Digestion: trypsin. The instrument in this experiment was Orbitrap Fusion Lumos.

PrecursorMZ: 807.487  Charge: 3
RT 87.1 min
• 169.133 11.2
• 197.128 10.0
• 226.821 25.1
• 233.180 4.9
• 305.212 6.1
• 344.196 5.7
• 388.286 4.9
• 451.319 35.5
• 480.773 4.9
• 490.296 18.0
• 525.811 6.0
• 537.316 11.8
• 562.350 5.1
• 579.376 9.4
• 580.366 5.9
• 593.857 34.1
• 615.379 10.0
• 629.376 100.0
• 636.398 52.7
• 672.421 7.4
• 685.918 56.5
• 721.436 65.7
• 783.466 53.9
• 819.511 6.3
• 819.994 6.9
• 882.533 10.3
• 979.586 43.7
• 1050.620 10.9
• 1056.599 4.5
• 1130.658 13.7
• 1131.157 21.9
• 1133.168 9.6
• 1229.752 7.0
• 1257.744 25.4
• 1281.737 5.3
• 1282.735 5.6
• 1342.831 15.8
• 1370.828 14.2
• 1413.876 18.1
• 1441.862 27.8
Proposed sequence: (tmtpro)-QLREELLAIAPVFGQK(tmtpro)
How sure: secure
Competing matches: none
Cleavages seen: 11 of 15; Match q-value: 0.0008; Order taken from the database: Q1-E5
Peak assignments:
629.376  b8(2+)
721.436  b10(2+)
685.918  b9(2+)
783.466  y4
636.398  y3
979.586  y6
451.319  y1
593.857  b7(2+)
1441.862  b10
1257.744  b8
1413.876  a10
490.296  y6(2+)
1342.831  a9
1370.828  b9
537.316  b6(2+)
169.133  int PV-CO
1050.620  y7
882.533  y5
197.128  int PV
579.376  y2
1229.752  a8
305.212  cleaved tag
525.811  y7(2+)
344.196  int PVF
562.350  y2-NH3
480.773  b5(2+)
1056.599  b6-NH3